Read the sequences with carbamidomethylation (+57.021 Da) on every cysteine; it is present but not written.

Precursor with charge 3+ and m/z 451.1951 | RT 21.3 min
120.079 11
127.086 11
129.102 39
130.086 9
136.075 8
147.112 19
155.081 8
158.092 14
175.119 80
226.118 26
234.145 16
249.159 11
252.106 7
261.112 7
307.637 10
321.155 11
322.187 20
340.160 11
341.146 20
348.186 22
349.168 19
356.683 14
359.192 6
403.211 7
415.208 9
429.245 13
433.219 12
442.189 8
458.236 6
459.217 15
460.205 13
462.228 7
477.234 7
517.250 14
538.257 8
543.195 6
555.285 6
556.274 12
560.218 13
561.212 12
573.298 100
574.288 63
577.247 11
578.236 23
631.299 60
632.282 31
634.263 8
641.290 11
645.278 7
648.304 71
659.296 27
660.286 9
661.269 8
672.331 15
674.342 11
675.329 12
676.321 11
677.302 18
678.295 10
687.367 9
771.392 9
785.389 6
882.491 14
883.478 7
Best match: FTHNNM[Oxidation]EEASR, 90%
Calculated monoisotopic mass: 1350.5623 Da
Mass error: +0.9 ppm
Share of listed intensity explained: 11%
Measured neutral mass: 1350.563 Da
Order not shown by the fragments: F1-N5, M6-E7, E8-S10
Peak identities:
y1	175.119
y4	462.228
b5^2	307.637
y1-NH3	158.092
imm F	120.079

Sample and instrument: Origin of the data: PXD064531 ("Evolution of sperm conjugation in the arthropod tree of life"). The sample: organism: Cuerna striata; material: spermatostyles (pooled from several males); extract: SDS-PAGE gel slice, in-gel tryptic digest; fraction: gel slice 4. Digestion of the proteins employed trypsin. Instrument = Orbitrap Fusion Lumos.